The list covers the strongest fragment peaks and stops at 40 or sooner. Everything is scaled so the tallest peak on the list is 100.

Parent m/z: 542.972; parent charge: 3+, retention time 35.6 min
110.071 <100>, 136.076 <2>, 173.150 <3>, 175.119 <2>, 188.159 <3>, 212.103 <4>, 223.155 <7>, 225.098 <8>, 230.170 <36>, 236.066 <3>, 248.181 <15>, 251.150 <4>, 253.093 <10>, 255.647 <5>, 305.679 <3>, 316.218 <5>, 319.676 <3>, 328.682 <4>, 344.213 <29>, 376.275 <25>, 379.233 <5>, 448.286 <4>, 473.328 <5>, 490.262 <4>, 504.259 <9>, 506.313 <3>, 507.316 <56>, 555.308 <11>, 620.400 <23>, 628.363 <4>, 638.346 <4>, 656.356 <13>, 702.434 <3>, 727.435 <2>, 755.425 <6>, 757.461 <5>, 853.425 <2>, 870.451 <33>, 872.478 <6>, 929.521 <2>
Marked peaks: Imm-H at 110.071; int PN at 212.103; int HI-28 at 223.155; int DH-28 at 225.098; cleaved tag at 230.170; int HI at 251.150; int DH at 253.093; a1 at 316.218; b1 at 344.213; y1 at 376.275; y4^2 at 379.233; b7^2 at 504.259; y2 at 507.316; b3 at 555.308; y3 at 620.400; a4 at 628.363; b4-18 at 638.346; b4 at 656.356; a5 at 727.435; b5 at 755.425; y4 at 757.461; b6-17 at 853.425; b6 at 870.451; y5 at 872.478
Proposed peptide: [TMT6plex]-NPNTVDHIMK[TMT6plex] (prob. 0.99)
Elemental formula: C65[13C]8H121N17[15N]2O20S | Calculated mass: 1625.8965 Da | Intensity explained: 87% | Taxon: Oreochromis niloticus | Measured neutral mass: 1625.894 Da | Residues whose order the peaks leave open: P2-N3

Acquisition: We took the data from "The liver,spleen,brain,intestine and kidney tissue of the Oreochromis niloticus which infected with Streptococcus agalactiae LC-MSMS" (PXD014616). Material from Oreochromis niloticus niloticus was analysed. Tissue lysis in urea/SDS, reduction, alkylation, trypsin digestion, TMT labelling, pooling, high-pH reversed-phase fractionation, then nanoLC C18 with Q Exactive MS/MS (m/z 350-1300). Experimental condition: fraction: 10. Proteolytic enzyme: trypsin. The instrument in this experiment was Q Exactive; ions were fragmented by HCD.